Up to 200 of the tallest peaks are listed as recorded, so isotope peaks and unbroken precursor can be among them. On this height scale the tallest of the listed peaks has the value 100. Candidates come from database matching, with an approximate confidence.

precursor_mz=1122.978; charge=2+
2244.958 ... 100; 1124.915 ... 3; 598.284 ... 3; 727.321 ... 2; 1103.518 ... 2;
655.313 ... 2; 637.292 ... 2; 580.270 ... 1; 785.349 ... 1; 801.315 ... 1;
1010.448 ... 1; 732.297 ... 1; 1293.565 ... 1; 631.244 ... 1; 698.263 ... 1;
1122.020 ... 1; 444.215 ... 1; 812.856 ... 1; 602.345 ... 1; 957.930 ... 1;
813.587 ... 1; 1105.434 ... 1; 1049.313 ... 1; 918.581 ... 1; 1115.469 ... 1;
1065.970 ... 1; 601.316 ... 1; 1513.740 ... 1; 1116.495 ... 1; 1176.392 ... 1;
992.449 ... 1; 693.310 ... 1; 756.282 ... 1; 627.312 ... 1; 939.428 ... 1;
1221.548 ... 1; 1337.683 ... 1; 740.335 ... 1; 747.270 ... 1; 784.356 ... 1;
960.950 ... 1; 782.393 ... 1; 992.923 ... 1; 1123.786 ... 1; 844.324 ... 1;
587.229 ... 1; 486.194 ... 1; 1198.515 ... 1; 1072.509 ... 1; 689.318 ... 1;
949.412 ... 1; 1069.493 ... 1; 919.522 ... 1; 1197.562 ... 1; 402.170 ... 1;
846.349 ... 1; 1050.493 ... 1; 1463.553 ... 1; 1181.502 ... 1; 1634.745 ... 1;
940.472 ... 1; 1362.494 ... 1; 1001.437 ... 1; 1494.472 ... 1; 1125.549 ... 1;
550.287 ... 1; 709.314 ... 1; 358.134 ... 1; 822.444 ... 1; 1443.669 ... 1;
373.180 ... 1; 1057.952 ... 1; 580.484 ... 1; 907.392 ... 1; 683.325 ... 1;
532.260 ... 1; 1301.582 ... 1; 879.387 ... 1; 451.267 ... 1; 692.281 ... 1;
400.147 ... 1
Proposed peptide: DQSSWQNSDASQEVGGHQER
Assignment confidence: 60%
Lower-ranked matches: something unlisted (40%)
Precursor neutral mass: 2243.941 Da
Marked peaks:
m/z 2244.96: precursor
m/z 732.30: b6
m/z 812.86: y15-NH3(2+)
m/z 957.93: y17(2+)
m/z 992.45: y18-H2O(2+)
m/z 782.39: y7
m/z 992.92: y18-NH3(2+)
m/z 949.41: y17-NH3(2+)
m/z 1197.56: y11
m/z 846.35: b7
m/z 1463.55: b13
m/z 1001.44: y18(2+)
m/z 683.33: y6
m/z 400.15: b4-H2O

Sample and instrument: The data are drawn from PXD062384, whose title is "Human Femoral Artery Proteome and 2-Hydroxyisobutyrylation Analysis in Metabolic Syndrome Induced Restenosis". Source organism: Homo sapiens. The protease used was trypsin. Measured on timsTOF Pro. Fragment m/z values are singly charged equivalents where a charge could be assigned, and as recorded otherwise.